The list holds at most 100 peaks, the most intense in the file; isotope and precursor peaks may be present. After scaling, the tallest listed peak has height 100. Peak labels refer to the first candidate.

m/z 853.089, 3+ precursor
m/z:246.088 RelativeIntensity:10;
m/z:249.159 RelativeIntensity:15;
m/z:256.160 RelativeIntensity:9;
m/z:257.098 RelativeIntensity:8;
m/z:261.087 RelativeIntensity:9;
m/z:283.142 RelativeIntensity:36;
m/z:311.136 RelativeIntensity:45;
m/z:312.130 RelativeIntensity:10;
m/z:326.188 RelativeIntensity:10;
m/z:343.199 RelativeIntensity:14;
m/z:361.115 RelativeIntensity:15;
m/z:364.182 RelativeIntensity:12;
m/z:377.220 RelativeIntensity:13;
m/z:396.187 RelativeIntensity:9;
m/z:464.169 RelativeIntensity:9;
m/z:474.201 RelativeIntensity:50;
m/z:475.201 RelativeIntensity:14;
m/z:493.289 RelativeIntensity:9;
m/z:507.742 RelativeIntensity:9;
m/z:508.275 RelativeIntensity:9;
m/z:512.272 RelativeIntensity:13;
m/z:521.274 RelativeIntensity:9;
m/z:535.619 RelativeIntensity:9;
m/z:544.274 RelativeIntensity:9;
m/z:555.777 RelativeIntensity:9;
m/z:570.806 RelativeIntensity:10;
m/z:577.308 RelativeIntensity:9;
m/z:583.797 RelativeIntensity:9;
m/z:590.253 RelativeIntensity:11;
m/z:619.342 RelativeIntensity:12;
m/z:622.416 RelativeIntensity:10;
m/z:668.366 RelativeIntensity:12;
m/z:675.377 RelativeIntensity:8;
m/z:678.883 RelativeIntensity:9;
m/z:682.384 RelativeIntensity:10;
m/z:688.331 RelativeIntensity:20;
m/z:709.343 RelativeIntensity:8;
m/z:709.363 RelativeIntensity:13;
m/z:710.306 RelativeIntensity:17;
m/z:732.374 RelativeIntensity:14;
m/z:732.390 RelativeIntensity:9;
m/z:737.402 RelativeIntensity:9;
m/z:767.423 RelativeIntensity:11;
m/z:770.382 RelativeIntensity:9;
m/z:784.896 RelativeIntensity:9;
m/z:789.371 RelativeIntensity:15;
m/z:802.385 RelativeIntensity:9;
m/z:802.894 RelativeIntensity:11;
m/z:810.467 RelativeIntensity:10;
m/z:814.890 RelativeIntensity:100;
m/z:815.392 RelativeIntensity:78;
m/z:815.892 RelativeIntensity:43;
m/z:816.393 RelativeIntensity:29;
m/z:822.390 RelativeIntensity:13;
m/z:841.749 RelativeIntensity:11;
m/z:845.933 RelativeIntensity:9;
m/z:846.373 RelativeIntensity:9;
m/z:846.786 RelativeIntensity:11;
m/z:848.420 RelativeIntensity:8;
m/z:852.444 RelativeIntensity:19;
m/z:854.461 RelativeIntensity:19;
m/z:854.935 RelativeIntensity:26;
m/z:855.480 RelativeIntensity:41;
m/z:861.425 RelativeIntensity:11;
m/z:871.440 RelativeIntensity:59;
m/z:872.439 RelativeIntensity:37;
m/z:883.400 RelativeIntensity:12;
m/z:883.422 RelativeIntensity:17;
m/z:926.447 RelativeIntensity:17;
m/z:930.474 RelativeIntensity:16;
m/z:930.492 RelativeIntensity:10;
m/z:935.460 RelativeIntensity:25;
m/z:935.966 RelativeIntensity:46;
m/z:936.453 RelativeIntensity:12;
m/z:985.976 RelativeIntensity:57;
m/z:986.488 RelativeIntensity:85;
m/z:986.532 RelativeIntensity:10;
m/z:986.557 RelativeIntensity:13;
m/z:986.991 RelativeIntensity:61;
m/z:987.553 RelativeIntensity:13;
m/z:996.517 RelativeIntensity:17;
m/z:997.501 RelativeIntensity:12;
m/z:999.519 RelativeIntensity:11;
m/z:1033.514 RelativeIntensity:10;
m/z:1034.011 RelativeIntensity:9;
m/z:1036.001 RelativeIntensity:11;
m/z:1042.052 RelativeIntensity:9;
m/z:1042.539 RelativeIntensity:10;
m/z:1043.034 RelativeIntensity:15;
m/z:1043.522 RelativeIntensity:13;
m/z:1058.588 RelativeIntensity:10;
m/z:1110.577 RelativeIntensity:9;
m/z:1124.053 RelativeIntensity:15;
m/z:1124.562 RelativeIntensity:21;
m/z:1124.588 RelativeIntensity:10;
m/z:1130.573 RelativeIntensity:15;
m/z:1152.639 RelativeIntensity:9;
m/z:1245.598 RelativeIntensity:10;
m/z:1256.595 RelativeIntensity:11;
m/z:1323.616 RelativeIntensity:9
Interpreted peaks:
- y(7), 883.422
- y(8) +L, 996.517
- y(14)^2+, 814.890
- y(15)^2+ +L, 871.440
- y(16)^2+ +Q, 935.460
- y(17)^2+ +T, 985.976
- y(18)^2+ +L, 1042.539
- y(19)^2+ +Y, 1124.053
- b(2) +YF, 311.136
- b(3) +Y, 474.201
- b(5) +LT, 688.331
- y(16)-18^2+, 926.447
- y(18)-18^2+, 1033.514
- a(2), 283.142
- int LTQ, 343.199
- int SYI, 364.182
- b(3) isotope, 475.201
- y(14)^2+ isotope, 815.392
- y(14)^2+ 2nd isotope, 815.892
- y(14)^2+ 3rd isotope, 816.393
- y(16)^2+ isotope, 935.966
- y(18)-18^2+ isotope, 1034.011
- y(18)^2+ isotope, 1043.034
- y(19)^2+ isotope, 1124.562
Top hit: YFYLTQLPDGSYILNSYKDEK (prob. 90%)
Molecular formula: C120H173N25O37 | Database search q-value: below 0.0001 | Protein: Dedicator of cytokinesis protein 11 (DOCK11, Q5JSL3) | Location: 192-212 | Protein's organism: Homo sapiens | Measured neutral mass: 2556.245 Da | Residues the ladder does not order: Y1-F2, P8-I13, N15-K21

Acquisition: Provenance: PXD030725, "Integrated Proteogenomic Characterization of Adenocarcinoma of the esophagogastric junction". Species sampled: Homo sapiens. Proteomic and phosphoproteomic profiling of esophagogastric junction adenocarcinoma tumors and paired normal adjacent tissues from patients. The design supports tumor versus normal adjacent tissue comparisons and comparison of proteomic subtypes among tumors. Recorded for this sample: material: esophagogastric junction tissue. Peptides were produced with trypsin as the protease. Recorded on autoflex.